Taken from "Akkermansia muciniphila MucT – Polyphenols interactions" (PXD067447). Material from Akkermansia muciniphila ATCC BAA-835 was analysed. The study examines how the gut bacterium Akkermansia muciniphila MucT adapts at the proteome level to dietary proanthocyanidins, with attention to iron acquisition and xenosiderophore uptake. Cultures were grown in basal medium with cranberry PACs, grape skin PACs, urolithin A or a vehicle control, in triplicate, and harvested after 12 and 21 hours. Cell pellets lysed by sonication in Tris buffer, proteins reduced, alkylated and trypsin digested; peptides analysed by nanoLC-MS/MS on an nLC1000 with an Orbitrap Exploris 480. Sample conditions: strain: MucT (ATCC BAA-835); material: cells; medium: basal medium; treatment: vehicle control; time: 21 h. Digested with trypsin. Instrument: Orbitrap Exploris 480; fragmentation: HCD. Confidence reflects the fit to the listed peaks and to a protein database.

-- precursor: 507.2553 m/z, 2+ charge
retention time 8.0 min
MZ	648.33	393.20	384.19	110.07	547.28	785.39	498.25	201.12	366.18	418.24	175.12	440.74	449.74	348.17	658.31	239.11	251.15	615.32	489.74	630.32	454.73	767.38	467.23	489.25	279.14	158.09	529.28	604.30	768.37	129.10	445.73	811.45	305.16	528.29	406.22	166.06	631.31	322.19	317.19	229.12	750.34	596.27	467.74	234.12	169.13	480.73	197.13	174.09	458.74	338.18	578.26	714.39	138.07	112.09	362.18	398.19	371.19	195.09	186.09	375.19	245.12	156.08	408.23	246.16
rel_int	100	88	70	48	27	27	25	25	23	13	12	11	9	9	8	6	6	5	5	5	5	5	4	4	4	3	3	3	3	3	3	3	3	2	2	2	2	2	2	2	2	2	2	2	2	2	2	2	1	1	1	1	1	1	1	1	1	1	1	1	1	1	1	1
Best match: DIHTETAAR
Match confidence: 99%
Other contenders: none
Elemental formula: C41H68N14O16 | Calculated monoisotopic mass: 1012.4938 Da | Share of listed intensity explained: 86% | Bond coverage: 8 of 8 | Protein match: DNA polymerase I (polA, B2UNN5) | Organism: Akkermansia muciniphila | Observed mass: 1012.496 Da
Labelled peaks: {"Imm-H": 110.07, "Imm-R-NH3": 112.09, "y1-NH3": 158.09, "y1": 175.12, "a2": 201.12, "int(HT)": 239.11, "y2": 246.16, "int(IH)": 251.15, "y3": 317.19, "a3": 338.18, "b3-H2O": 348.17, "b3": 366.18, "y7-H2O++": 384.19, "y7++": 393.20, "y4": 418.24, "y8-H2O++": 440.74, "y8++": 449.74, "b4": 467.23, "p-H2O++": 498.25, "y5-H2O": 529.28, "y5": 547.28, "b5-H2O": 578.26, "b5": 596.27, "y6-H2O": 630.32, "y6-NH3": 631.31, "y6": 648.33, "b7-H2O": 750.34, "y7-H2O": 767.38, "y7": 785.39}